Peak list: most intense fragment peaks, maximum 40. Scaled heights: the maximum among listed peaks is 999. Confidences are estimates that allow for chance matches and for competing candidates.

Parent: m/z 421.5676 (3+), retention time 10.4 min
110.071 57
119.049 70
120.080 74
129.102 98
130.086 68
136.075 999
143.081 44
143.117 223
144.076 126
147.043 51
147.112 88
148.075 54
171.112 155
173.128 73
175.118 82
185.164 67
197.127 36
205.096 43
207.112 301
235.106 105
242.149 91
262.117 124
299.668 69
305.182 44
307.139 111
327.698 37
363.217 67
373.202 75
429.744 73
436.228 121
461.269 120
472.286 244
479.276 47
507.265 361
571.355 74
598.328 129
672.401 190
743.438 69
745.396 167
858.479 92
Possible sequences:
1) YAAVIFHGVSAK, near certain, 99%
Modified residues: none | Formula: C60H91N15O15 | Theoretical neutral mass: 1261.6819 Da | Error: -0.7 ppm | Matched intensity: 61% | Protein: Large ribosomal subunit protein eL32 (rpl32, Q55AB5) | Species: Dictyostelium discoideum
Annotated peaks:
  147.112 y(1)
  305.182 y(3)
  461.269 y(5)
  598.328 y(6)
  299.668 y(6)²⁺
  745.396 y(7)
  373.202 y(7)²⁺
  858.479 y(8)
  429.744 y(8)²⁺
  479.276 y(9)²⁺
  235.106 b(2)
  129.102 y(1)-H2O
  130.086 y(1)-NH3
  207.112 a(2)
  143.081 AA internal
  143.117 AV-CO internal
  171.112 AV internal
  242.149 AAV internal
  110.071 imm(H)
  120.080 imm(F)
  136.075 imm(Y)

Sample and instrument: Species in the dataset: Dictyostelium discoideum and Salmonella enterica subsp. enterica serovar Typhimurium str. 14028S. Sample details: fraction: gel slice 7. Proteins were subjected to digestion with trypsin. Mass spectrometer Q Exactive, fragmentation HCD.